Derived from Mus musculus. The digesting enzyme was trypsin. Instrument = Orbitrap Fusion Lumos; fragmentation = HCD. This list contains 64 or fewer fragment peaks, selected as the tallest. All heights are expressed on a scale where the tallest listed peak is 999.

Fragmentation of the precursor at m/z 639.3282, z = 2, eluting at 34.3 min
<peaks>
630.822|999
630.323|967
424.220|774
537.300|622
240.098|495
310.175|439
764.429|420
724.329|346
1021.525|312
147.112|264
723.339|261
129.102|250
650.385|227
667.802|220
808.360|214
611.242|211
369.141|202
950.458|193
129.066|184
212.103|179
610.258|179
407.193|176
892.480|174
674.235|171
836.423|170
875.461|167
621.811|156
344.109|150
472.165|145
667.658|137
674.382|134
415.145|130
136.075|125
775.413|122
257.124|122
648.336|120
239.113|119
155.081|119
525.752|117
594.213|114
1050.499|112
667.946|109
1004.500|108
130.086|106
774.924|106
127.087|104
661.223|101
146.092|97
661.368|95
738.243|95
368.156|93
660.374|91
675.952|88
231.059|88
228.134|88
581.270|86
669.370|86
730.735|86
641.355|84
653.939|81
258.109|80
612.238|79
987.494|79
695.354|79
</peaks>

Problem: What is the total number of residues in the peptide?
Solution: The peptide is 10 residues long.

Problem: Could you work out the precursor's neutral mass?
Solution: The calculation (m/z − 1.00728) × 2 returns 1276.642 Da.

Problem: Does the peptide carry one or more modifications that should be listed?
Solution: No modifications to list.

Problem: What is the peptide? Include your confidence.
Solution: {"QQEQNIINYK": "very high, 99%"}

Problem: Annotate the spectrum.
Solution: prec-H2O^2+ M+1 (630.822); prec-H2O^2+ (630.323); y3 (424.220); y4 (537.300); b2-NH3 (240.098); y2 (310.175); y6 (764.429); b6-NH3 (724.329); y8 (1021.525); y1 (147.112); b6-H2O (723.339); y1-H2O (129.102); y5 (650.385); b5-NH3 (611.242); b3-NH3 (369.141); b8-H2O (950.458); b5-H2O (610.258); y3-NH3 (407.193); y7 (892.480); b7-H2O (836.423); y7-NH3 (875.461); imm Y (136.075); b2 (257.124); b2-H2O (239.113); y8-NH3 (1004.500); y1-NH3 (130.086); b3-H2O (368.156); int. NI (228.134); int. QE (258.109)

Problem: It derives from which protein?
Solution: Alpha-actinin-3 (Actn3, O88990), residues 686 to 695.